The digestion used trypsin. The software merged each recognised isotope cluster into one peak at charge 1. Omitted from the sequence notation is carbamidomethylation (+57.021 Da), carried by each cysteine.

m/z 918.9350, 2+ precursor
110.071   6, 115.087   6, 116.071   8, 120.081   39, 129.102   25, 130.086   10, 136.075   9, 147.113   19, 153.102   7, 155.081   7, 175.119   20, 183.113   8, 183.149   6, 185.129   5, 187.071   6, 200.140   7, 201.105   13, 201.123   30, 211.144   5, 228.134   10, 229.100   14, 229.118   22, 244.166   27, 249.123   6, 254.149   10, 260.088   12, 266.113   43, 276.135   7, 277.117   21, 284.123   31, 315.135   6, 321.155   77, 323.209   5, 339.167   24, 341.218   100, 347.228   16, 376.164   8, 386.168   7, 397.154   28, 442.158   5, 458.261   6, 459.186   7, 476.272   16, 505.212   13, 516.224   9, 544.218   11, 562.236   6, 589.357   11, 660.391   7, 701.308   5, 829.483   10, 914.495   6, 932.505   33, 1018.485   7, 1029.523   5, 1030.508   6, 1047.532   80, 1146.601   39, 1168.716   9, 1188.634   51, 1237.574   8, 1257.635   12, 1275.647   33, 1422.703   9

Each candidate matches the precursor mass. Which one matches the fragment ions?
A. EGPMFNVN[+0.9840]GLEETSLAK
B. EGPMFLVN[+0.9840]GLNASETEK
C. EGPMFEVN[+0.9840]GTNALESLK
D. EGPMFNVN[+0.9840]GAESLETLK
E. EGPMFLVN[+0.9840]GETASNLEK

The peptide is EGPMFEVN[+0.9840]GTNALESLK (C).

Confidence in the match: 0.99
Interpreted peaks: 147.113 = y(1); 347.228 = y(3); 476.272 = y(4); 589.357 = y(5); 660.391 = y(6); 932.505 = y(9); 1047.532 = y(10); 1146.601 = y(11); 1275.647 = y(12); 1422.703 = y(13); 187.071 = b(2); 284.123 = b(3); 562.236 = b(5); 129.102 = y(1)-18; 130.086 = y(1)-17; 458.261 = y(4)-18; 914.495 = y(9)-18; 1029.523 = y(10)-18; 1030.508 = y(10)-17; 1257.635 = y(12)-18; 266.113 = b(3)-18; 397.154 = b(4)-18; 544.218 = b(5)-18; 155.081 = internal GP; 183.113 = internal SL-18; 185.129 = internal AL; 201.105 = internal PM-28; 201.123 = internal SL; 229.100 = internal PM; 229.118 = internal EV; 249.123 = internal FE-28; 277.117 = internal FE; 505.212 = internal PMFE; 120.081 = immonium F